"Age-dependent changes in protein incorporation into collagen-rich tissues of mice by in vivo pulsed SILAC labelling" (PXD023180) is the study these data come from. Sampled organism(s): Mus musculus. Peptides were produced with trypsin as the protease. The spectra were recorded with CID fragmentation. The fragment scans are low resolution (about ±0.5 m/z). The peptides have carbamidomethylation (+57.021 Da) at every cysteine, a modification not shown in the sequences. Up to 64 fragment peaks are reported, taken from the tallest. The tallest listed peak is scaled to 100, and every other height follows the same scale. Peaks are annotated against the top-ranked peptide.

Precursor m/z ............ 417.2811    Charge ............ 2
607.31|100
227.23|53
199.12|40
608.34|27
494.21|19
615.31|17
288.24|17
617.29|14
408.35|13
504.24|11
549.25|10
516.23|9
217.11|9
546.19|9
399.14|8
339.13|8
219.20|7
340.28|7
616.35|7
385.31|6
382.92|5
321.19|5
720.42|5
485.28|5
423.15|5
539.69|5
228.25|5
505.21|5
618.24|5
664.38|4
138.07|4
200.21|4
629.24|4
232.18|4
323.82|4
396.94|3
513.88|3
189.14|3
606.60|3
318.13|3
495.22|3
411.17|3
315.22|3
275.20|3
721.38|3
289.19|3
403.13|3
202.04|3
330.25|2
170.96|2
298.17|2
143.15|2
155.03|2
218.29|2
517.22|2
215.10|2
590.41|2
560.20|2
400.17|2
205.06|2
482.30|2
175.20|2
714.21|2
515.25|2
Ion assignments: [(423.15, "y(4)"), (494.21, "y(5)"), (607.31, "y(6)"), (720.42, "y(7)"), (227.23, "b(2)"), (411.17, "b(4)"), (664.38, "b(7)-NH3"), (199.12, "a(2)"), (408.35, "precursor-H2O^2"), (495.22, "y(5) iso1"), (608.34, "y(6) iso1"), (721.38, "y(7) iso1")]
ID: ILLAVNGK(+6)
Confidence in the match: 50%
Also possible: IILAVNGK(+6) (prob. 50%)